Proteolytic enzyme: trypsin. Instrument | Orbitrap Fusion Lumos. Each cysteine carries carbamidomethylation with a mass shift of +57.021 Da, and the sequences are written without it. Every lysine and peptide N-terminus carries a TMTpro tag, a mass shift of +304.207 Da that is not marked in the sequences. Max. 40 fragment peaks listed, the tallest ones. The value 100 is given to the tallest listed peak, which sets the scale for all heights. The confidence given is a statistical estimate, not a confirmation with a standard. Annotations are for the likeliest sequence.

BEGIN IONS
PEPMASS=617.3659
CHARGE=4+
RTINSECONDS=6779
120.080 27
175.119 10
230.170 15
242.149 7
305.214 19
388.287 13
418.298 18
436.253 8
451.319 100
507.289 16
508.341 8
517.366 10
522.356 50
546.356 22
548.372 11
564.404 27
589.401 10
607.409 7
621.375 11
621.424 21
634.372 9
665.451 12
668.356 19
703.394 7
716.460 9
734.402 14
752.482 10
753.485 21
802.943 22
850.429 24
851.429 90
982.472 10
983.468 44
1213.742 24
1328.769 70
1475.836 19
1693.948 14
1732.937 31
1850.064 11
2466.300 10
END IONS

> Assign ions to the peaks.
m/z 451.319: y1
m/z 1328.769: b6
m/z 522.356: y2
m/z 1732.937: b9
m/z 120.080: F immonium
m/z 1213.742: b5
m/z 802.943: b8 2+
m/z 621.424: y3
m/z 305.214: intact tag
m/z 668.356: b3
m/z 1475.836: b7
m/z 242.149: int QL

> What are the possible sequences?
FSELKDFEQLVAK, 0.99

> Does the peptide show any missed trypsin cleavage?
Yes, 1; the enzyme did not cut after K5.

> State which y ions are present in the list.
y1, y2 and y3.

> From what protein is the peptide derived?
TBC1 domain family member 8B (Tbc1d8b, A3KGB4), residues 371 to 383.

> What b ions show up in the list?
b3, b5, b6, b7, b8 and b9.